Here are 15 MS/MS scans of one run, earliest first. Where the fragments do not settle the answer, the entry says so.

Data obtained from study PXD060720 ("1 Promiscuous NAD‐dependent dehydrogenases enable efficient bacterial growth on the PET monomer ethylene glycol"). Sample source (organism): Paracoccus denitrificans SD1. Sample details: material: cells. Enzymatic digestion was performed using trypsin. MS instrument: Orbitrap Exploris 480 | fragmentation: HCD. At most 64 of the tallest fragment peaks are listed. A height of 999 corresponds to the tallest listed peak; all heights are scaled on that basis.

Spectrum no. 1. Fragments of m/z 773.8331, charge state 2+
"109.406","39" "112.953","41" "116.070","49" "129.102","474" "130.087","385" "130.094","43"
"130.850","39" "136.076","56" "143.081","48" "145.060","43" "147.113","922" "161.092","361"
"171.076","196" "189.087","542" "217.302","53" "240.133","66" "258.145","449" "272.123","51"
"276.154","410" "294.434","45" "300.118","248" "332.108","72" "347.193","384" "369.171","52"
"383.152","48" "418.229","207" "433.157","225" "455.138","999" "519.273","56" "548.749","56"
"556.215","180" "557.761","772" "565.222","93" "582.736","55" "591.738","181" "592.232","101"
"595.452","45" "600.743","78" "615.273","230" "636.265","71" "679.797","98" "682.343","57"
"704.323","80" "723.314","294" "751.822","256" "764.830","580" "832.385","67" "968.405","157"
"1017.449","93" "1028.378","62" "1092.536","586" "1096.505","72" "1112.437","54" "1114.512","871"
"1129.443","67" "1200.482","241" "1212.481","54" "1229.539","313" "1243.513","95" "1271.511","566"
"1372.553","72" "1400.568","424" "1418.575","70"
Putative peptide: unassigned

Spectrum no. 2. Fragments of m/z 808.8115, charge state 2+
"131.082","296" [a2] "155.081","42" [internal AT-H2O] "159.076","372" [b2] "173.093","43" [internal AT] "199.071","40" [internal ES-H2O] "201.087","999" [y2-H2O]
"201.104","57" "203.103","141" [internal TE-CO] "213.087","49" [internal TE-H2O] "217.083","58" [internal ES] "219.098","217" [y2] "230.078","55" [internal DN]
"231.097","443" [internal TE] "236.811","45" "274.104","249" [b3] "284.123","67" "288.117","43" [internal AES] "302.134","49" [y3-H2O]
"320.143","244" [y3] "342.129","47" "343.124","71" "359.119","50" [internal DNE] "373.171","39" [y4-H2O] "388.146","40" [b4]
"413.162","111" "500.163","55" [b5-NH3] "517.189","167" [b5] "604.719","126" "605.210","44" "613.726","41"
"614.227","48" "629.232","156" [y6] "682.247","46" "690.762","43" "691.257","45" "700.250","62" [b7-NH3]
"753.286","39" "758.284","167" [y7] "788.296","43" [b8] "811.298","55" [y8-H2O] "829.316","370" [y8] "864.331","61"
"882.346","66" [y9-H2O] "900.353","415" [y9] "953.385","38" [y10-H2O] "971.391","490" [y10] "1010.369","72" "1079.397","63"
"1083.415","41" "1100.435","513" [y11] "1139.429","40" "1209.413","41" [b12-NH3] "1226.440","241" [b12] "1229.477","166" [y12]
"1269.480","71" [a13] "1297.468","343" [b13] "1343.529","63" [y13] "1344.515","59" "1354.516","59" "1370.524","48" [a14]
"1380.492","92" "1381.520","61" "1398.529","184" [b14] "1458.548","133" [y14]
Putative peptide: SADNEEAAAESEATEA, carrying a sodium ion in place of a proton (+21.982 Da) at an undetermined site - 0.90

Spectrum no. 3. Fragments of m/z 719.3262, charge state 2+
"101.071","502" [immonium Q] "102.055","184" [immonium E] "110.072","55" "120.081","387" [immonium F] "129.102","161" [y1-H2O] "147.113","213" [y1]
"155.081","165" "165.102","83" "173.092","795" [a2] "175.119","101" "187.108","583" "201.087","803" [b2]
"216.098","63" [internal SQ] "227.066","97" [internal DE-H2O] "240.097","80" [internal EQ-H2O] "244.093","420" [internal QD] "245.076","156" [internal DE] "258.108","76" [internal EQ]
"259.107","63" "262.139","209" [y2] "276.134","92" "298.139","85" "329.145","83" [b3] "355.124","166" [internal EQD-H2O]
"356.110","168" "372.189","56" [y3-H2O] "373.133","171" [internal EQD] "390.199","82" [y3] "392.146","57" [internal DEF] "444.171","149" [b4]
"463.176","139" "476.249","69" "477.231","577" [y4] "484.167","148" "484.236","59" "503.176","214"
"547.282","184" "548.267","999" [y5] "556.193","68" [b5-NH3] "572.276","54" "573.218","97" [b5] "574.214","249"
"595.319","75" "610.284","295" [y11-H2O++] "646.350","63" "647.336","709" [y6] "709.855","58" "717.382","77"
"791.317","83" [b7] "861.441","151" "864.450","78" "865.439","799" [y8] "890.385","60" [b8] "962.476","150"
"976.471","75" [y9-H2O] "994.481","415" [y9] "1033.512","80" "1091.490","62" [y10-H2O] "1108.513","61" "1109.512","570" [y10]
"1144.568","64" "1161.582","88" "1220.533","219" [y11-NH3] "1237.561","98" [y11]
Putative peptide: AEQDEFAVASQN(deam)K - 0.99
Formula: C60H92N16O25
Backbone bonds with an ion: 10 of 12

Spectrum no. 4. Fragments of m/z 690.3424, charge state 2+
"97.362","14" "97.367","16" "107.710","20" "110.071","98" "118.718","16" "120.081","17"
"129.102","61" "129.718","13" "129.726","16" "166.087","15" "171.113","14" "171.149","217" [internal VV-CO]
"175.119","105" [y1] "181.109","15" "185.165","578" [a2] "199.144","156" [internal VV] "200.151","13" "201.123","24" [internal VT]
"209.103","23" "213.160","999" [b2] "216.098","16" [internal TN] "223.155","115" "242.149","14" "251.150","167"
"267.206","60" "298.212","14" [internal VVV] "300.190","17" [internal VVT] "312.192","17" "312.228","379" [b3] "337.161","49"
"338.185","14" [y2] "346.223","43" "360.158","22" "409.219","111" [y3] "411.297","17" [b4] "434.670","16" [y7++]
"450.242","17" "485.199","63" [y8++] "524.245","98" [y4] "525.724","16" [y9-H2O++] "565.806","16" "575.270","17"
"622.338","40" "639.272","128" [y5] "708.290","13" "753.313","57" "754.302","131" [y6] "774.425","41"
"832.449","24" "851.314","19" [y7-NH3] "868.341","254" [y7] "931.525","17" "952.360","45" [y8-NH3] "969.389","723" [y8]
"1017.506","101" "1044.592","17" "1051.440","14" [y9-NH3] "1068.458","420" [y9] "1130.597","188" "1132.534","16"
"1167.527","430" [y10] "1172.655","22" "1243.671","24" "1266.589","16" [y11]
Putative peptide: IVVVTNN(deam)DDAYR - 0.90 or IVVVTN(deam)NDDAYR - 0.05
The site of the modification is ambiguous.
Formula: C59H94N16O22
Backbone bonds with an ion: 11 of 11

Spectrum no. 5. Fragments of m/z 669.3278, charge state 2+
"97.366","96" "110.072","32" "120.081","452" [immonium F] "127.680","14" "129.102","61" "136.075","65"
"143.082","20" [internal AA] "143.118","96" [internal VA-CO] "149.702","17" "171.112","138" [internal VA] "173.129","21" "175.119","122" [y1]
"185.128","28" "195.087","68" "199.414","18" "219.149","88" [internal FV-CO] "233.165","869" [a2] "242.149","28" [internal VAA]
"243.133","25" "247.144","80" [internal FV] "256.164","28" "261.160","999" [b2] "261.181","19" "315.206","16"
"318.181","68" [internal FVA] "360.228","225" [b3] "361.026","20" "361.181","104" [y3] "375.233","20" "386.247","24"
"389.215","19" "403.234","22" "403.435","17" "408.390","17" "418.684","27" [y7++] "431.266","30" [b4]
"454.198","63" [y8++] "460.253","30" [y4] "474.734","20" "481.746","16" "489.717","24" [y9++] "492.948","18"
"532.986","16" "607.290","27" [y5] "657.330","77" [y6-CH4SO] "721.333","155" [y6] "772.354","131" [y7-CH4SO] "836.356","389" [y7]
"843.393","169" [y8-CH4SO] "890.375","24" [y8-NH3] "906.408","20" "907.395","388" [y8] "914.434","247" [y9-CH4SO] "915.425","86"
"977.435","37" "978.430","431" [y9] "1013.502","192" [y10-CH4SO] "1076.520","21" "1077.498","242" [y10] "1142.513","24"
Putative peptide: LFVAAN(deam)NM(ox)VGER - 0.95
Formula: C57H92N16O19S
Backbone bonds with an ion: 9 of 11

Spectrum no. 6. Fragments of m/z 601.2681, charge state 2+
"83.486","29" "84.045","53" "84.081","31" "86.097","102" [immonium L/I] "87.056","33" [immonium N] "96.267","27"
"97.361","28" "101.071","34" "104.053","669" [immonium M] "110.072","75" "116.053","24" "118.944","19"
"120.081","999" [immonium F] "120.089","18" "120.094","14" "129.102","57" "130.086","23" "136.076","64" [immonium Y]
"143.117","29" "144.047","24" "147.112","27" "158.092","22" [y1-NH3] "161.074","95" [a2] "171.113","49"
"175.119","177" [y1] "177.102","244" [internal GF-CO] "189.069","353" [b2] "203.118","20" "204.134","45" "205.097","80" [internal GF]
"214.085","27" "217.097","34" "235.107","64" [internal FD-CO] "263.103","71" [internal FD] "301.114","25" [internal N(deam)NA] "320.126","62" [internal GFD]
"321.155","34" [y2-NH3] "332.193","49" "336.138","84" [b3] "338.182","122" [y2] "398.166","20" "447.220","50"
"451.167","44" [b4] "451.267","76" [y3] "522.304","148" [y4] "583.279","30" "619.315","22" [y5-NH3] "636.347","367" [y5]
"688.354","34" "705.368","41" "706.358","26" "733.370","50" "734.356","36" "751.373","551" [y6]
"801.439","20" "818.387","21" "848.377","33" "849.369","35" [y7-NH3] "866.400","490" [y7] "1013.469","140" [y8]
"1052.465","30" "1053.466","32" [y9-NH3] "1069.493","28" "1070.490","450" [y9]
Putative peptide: MGFDN(deam)NALYR - 0.99
Formula: C52H76N14O17S
Backbone bonds with an ion: 9 of 9

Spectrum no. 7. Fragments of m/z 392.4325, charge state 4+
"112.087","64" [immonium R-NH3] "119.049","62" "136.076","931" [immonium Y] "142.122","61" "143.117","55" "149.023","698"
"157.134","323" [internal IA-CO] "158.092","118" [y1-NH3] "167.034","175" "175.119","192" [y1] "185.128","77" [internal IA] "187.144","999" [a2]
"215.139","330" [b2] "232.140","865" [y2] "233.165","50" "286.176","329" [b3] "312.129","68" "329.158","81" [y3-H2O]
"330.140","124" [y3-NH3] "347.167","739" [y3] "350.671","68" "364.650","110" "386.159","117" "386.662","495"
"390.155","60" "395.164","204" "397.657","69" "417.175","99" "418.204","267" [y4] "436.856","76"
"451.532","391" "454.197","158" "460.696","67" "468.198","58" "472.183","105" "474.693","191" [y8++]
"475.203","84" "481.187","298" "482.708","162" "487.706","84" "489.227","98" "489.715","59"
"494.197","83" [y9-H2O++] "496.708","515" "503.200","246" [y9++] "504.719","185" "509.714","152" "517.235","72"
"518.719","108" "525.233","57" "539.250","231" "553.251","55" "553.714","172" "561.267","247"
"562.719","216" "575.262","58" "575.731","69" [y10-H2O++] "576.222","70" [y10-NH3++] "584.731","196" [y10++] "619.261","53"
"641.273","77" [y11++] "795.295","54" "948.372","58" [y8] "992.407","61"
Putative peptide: TIALYGDYTLADGR with a calcium ion in place of two protons (+37.947 Da); the site is not settled - 0.90

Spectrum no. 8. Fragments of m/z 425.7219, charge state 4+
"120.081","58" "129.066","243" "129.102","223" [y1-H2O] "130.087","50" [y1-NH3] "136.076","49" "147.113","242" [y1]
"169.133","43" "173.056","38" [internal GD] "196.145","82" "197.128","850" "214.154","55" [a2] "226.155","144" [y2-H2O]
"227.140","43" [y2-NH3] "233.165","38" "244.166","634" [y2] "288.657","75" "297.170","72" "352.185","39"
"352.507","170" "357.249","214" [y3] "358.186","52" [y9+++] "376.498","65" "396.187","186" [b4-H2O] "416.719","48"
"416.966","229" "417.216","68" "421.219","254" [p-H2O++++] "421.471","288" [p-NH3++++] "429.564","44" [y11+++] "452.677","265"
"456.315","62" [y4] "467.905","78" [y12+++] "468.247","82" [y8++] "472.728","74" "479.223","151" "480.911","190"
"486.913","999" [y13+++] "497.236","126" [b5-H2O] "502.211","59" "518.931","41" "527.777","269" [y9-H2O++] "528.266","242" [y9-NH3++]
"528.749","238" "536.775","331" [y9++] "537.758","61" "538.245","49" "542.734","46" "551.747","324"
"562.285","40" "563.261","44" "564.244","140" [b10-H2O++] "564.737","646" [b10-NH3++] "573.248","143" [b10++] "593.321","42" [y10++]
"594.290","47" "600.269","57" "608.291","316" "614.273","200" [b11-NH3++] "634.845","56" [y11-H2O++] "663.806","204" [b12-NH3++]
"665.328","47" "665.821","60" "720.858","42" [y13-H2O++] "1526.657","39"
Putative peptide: QIGDTIHINDVVLPK and a calcium ion in place of two protons (+37.947 Da), position not fixed by the fragments - 0.90

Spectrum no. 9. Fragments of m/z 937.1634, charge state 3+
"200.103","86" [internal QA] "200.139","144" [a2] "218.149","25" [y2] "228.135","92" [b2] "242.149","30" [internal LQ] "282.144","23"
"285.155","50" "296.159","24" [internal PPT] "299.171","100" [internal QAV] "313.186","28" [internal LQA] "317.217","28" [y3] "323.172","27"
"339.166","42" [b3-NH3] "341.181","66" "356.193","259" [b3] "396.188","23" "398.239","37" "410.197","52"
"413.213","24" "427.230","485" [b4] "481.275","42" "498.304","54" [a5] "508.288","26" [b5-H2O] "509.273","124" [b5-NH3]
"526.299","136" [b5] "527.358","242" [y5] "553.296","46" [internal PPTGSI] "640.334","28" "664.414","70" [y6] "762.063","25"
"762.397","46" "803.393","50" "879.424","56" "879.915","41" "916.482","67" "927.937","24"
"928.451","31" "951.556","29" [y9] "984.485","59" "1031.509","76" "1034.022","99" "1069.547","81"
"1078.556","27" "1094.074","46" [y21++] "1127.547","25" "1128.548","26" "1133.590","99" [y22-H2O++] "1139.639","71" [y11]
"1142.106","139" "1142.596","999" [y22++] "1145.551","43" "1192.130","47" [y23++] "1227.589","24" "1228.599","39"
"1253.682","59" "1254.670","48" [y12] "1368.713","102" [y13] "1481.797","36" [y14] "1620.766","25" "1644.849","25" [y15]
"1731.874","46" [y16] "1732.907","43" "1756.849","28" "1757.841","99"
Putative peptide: NLQAVPPTGSISYINN(deam)STSSIHPIVAK - 0.50 or NLQAVPPTGSISYIN(deam)NSTSSIHPIVAK - 0.45
The site of the modification is ambiguous.

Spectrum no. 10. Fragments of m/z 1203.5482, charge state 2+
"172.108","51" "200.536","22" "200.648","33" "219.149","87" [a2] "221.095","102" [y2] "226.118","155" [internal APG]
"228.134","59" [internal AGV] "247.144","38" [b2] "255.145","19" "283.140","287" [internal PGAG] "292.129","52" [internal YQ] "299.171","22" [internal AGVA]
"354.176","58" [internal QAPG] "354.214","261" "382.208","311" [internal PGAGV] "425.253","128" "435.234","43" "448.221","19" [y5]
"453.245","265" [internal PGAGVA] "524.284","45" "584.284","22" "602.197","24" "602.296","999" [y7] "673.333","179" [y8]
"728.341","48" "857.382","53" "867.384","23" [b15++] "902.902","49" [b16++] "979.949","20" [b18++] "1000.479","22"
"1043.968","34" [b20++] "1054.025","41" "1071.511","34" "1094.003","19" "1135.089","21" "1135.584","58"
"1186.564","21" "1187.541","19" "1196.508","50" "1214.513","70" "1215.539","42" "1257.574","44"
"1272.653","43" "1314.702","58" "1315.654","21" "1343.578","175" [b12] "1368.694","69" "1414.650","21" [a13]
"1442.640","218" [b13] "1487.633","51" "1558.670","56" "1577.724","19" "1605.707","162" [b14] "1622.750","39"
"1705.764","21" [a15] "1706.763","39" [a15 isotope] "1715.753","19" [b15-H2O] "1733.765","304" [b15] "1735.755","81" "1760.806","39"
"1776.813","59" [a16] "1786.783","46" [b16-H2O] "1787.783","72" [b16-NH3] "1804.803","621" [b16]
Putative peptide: FVGEDGETIEHEVYQAPGAGVAM - 0.90
Formula: C105H156N26O37S
Backbone bonds with an ion: 9 of 22

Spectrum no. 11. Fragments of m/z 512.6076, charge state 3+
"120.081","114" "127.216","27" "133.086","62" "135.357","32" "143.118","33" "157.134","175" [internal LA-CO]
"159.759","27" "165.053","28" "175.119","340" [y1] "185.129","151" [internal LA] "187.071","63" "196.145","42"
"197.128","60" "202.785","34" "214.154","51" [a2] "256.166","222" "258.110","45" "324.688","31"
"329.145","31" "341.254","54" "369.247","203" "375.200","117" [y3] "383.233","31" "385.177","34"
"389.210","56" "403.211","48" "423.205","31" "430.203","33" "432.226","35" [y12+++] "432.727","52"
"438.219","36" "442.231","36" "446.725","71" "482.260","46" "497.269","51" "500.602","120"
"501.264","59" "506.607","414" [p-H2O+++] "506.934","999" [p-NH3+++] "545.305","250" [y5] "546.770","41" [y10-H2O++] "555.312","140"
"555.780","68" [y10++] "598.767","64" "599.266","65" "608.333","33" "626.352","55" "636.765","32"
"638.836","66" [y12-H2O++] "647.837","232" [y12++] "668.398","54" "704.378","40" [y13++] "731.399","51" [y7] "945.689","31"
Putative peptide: QLAIVLESVGLAER + a calcium ion in place of two protons (+37.947 Da) (site open) - 0.90

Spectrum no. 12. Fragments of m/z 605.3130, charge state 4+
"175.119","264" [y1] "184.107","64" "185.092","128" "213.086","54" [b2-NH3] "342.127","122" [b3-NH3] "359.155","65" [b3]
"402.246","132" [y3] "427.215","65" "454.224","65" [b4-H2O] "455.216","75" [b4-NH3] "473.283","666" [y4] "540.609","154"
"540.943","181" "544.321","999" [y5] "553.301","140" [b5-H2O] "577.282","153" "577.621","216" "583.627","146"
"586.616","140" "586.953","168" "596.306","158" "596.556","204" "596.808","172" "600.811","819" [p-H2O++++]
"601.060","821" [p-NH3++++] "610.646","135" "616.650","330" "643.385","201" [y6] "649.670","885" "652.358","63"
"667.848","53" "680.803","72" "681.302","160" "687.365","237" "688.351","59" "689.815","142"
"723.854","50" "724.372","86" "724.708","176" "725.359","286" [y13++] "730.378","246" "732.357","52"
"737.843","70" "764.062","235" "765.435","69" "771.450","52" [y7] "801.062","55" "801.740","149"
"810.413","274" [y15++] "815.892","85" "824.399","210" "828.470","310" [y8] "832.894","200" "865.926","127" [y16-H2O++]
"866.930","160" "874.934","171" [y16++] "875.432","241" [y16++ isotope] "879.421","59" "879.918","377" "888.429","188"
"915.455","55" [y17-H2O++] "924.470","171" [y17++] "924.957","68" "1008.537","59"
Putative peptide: QTEIVVEGIDQQLVGQVAANIR, carrying a calcium ion in place of two protons (+37.947 Da) at an undetermined site - 0.90

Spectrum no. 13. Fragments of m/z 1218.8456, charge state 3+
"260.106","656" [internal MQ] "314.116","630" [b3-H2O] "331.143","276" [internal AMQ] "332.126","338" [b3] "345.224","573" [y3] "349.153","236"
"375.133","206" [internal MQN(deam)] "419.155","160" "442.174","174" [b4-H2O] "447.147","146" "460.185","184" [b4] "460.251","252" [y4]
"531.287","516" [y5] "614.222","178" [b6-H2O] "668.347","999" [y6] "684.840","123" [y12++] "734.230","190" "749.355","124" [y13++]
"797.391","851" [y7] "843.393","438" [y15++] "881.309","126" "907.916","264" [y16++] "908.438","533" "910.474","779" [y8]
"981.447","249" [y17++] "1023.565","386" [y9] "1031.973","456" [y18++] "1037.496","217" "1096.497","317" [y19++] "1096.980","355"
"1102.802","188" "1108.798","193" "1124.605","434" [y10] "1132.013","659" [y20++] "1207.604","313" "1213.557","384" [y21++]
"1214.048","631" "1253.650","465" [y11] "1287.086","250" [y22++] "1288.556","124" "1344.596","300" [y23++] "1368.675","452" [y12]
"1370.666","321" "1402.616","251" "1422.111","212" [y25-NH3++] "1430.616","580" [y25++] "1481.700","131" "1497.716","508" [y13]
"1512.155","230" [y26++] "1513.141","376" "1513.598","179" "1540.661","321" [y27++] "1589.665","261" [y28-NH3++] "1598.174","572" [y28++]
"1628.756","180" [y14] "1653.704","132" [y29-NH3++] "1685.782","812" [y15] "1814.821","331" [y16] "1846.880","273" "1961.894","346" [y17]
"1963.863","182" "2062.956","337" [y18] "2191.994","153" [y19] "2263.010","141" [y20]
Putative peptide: EAMQN(deam)GYGDDFYAETFEGMEDETLLEHADAVR - 0.95
Formula: C156H224N38O60S2
Backbone bonds with an ion: 26 of 31

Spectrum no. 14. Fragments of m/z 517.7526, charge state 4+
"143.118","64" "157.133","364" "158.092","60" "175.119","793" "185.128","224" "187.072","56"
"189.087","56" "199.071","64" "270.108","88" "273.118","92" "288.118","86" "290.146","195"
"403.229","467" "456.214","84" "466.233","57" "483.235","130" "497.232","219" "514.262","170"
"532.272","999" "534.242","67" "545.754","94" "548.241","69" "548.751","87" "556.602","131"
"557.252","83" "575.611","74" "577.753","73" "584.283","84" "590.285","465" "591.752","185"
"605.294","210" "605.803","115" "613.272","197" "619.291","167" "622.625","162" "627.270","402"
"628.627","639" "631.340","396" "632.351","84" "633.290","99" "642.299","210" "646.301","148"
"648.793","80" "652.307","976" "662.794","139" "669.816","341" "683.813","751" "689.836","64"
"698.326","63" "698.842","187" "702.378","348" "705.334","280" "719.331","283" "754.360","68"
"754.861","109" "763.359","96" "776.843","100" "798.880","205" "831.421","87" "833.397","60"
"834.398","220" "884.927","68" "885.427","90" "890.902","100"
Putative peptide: no confident match

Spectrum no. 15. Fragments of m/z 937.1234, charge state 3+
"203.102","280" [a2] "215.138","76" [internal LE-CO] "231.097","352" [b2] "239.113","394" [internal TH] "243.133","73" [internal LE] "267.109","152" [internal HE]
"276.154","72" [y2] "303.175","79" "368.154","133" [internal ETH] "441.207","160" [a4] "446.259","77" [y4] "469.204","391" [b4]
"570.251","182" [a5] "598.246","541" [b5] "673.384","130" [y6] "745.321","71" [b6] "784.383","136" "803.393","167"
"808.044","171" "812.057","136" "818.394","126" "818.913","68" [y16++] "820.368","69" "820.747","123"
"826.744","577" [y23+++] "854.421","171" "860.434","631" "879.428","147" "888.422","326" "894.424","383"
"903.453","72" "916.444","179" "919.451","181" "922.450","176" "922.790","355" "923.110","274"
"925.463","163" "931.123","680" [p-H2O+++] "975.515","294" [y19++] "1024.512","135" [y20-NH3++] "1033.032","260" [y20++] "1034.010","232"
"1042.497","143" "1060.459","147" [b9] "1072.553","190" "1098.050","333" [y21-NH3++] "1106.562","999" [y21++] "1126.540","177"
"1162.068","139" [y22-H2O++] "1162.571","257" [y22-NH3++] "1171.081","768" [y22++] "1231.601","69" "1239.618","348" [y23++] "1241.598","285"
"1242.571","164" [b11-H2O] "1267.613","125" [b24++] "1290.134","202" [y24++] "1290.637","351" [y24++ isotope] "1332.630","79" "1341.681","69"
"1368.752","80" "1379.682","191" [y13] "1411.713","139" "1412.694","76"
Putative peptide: TETHEFDTVISAVGIVGNVENLGLEK with a calcium ion in place of two protons (+37.947 Da); the site is not settled - 0.40